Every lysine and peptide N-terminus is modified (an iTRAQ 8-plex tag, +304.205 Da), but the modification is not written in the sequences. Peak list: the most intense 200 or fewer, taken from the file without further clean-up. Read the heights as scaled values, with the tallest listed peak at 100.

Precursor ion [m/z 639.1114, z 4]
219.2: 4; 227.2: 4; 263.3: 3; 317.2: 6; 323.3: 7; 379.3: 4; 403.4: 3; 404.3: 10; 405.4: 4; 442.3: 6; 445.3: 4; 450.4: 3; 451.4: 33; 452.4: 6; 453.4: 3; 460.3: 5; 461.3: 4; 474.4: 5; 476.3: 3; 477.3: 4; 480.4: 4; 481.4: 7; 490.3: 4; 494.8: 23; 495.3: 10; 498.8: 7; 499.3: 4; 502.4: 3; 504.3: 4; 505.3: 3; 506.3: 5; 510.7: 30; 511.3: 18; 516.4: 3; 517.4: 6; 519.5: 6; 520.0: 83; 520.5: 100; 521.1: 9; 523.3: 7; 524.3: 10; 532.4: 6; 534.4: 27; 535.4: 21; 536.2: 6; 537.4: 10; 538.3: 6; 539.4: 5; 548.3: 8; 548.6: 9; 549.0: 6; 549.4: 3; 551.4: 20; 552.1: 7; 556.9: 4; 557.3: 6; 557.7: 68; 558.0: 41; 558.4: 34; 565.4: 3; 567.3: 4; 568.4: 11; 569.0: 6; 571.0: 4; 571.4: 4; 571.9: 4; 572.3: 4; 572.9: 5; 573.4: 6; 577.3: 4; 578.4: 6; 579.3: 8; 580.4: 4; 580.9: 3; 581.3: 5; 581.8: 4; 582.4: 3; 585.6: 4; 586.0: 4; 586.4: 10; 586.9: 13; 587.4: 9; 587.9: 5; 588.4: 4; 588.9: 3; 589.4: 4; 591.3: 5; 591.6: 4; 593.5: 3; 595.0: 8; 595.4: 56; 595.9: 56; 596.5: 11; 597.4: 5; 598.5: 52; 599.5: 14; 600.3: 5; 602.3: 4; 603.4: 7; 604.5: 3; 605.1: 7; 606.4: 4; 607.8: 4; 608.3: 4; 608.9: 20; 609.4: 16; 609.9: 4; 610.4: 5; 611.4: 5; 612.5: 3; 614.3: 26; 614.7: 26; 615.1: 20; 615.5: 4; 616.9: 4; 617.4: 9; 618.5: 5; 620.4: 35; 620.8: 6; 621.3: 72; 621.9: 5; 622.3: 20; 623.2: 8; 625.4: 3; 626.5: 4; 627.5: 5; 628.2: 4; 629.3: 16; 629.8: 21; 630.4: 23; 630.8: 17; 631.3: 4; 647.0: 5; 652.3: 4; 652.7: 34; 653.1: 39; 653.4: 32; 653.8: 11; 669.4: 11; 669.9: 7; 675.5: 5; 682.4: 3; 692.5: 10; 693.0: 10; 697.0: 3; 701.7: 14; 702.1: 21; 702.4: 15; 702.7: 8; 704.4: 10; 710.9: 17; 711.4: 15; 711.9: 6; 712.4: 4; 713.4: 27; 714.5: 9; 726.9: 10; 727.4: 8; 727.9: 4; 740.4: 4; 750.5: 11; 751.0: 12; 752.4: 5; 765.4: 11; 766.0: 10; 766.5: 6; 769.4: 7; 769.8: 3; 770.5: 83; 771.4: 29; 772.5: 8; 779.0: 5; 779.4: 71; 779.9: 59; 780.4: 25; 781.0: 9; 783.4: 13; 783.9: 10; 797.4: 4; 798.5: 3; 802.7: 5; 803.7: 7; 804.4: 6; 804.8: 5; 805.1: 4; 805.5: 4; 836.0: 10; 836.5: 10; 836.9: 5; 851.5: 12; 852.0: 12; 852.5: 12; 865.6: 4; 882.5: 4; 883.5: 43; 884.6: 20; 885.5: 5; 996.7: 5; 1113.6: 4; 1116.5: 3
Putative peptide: TGQLFHIDFGHILGN[Deamidated]FK, probability 0.98
Molecular formula: C106[13C]14H181N29[15N]2O30 | Monoisotopic mass: 2552.4001 Da | Error: +6.4 ppm | Explained intensity: 33% | Protein's organism: Mus musculus | Residues the ladder does not order: T1-L4
Peaks accounted for:
770.5: y4
520.0: b11+++
779.4: b11++
557.7: b12+++
595.9: y8++
598.5: y2
883.5: y5
653.1: b15+++
451.4: y1
771.4: y4 isotope
713.4: y3
494.8: b6++
702.1: b10-H2O++ or b16+++
608.9: b8++
884.6: y5 isotope
551.4: b7++
710.9: b10++
599.5: y2 isotope
783.4: y11++
851.5: b5
852.0: y12++
669.4: y9++
704.4: b4
726.9: y10++
836.0: b12++
714.5: y3 isotope
452.4: y1 isotope
996.7: y6

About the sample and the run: The sample was prepared from Mus musculus. Recorded for this sample: strain: Ht22; material: cells; extract: PI3K p85 immunoprecipitate; mixed channels: astrocyte conditioned media x3, cell-free media x3, blocking-peptide negative control. For digestion, trypsin was used. The instrument in this experiment was Orbitrap Fusion; ions were fragmented by CID. Fragments were measured at unit resolution, so match them within 0.5 m/z.